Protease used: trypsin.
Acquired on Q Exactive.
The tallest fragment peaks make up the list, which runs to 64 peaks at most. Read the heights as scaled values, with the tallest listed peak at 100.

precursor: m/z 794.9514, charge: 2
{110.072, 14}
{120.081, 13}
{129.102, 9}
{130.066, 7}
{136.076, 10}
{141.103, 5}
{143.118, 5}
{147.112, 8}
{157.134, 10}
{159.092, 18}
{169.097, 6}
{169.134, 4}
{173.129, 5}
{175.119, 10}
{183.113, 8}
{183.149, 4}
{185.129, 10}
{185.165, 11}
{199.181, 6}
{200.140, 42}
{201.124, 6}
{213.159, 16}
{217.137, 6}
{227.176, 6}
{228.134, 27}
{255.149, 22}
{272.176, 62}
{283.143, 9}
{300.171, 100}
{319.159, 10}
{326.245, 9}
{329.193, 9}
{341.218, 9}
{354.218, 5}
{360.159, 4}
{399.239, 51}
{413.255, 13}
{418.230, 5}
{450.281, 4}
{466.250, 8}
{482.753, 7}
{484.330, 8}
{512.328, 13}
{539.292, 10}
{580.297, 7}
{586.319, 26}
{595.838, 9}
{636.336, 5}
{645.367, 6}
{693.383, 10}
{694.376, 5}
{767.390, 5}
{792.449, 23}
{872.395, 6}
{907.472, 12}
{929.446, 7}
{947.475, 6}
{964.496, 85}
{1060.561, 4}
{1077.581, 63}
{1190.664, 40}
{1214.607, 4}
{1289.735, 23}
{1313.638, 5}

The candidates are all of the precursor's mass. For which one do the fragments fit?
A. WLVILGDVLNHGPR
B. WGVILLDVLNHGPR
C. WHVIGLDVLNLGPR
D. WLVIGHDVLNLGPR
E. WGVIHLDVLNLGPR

A, i.e. WLVILGDVLNHGPR.

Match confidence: near certain
Marked peaks: 175.119 y1 | 272.176 y2 | 329.193 y3 | 466.250 y4 | 580.297 y5 | 693.383 y6 | 792.449 y7 | 907.472 y8 | 964.496 y9 | 482.753 y9++ | 1077.581 y10 | 539.292 y10++ | 1190.664 y11 | 595.838 y11++ | 1289.735 y12 | 645.367 y12++ | 300.171 b2 | 399.239 b3 | 512.328 b4 | 255.149 y2-NH3 | 947.475 y9-NH3 | 1060.561 y10-NH3 | 484.330 a4 | 185.165 int LV-CO | 199.181 int IL-CO | 200.140 int LN-CO | 213.159 int LV | 227.176 int IL | 228.134 int LN | 326.245 int LVI | 110.072 Imm-H | 159.092 Imm-W